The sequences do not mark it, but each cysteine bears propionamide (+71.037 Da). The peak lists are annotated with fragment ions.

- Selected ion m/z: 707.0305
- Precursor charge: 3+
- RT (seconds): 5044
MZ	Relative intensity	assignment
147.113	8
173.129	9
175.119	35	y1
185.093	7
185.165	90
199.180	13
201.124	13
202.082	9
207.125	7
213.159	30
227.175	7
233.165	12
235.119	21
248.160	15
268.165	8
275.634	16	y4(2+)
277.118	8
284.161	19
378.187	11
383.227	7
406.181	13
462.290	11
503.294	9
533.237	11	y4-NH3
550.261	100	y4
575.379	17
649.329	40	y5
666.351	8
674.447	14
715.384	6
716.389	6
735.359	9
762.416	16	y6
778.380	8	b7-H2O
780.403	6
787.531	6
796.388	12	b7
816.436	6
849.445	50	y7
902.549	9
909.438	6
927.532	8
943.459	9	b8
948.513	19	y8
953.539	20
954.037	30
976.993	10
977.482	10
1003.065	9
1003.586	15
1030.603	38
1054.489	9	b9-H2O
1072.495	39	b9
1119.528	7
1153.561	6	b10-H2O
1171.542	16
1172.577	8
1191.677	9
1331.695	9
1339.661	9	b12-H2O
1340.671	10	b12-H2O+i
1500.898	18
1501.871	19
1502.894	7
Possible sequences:
1. YPGTYLTFEVVSLVPYDR (99%)
Precursor mass error: +1.1 ppm; Order not shown by the fragments: Y1-T7, P15-D17

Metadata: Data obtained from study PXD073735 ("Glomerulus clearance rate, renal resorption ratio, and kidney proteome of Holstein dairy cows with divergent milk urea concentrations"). The sample was obtained from Bos taurus. Experimental condition: strain: German Holstein; material: kidney cortex and medulla; medium: total mixed ration, 15% crude protein. The digesting enzyme was trypsin. MS used: Q Exactive HF.